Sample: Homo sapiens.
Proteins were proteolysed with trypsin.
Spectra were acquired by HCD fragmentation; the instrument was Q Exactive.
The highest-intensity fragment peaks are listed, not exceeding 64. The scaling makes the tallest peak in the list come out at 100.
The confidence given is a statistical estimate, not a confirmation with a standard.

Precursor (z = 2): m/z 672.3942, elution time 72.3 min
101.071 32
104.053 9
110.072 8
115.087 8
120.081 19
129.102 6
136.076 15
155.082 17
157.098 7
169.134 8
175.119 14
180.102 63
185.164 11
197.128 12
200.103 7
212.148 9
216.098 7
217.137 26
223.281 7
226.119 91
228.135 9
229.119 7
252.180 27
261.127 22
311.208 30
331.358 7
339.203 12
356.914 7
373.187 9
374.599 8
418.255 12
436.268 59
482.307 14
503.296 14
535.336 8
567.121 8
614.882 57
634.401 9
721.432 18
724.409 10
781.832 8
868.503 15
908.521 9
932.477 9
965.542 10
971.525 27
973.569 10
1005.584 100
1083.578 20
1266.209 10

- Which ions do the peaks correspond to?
  y1 175.12, y4 482.31, y6 724.41, y9 1005.58, y9^2 503.30, b2 155.08, b3 226.12, b4 339.20, a4 311.21, imm Q 101.07

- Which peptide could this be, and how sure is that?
  PGALPALQNPPIR (prob. 99%)

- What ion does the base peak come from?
  m/z 1005.584 is due to y9, that is, the last 9 residues (PALQNPPIR), charge 1+.

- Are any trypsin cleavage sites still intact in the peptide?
  Count: 0.

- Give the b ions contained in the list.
  b2, b3 and b4.

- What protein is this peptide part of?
  Transforming growth factor beta receptor type 3 (TGFBR3, Q03167), residues 380 to 392.